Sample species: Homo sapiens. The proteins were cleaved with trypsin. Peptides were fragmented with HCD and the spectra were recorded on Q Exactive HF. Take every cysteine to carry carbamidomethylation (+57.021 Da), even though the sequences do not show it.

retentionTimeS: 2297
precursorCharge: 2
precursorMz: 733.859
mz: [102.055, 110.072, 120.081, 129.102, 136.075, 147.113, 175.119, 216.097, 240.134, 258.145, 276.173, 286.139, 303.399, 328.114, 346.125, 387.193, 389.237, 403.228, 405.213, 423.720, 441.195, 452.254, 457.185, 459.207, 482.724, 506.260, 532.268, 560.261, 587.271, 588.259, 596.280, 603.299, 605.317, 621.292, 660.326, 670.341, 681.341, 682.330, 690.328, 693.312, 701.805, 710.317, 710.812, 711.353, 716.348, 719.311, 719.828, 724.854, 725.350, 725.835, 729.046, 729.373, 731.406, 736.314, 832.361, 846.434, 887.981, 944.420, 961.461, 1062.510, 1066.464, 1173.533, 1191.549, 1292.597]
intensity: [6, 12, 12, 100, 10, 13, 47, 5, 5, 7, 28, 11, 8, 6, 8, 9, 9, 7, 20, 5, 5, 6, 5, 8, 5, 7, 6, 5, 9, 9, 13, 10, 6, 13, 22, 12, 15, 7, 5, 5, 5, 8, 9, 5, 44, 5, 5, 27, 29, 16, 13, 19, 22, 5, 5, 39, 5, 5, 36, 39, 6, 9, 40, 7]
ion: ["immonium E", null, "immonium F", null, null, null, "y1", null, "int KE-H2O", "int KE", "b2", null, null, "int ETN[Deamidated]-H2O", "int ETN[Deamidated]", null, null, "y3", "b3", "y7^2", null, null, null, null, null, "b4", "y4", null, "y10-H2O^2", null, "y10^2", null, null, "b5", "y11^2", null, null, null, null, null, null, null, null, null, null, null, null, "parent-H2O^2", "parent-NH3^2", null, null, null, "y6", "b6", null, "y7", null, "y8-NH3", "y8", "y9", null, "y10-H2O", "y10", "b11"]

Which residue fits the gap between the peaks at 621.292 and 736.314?
Observed difference: 115.022. Matching residue: aspartate (D). Residue mass: 115.027.

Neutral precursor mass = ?
From (m/z − 1.00728) × 2 we get 1465.703 Da.

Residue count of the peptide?
12 residues.

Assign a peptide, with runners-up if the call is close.
FKETN[Deamidated]DKAELDR
Match probability: 99%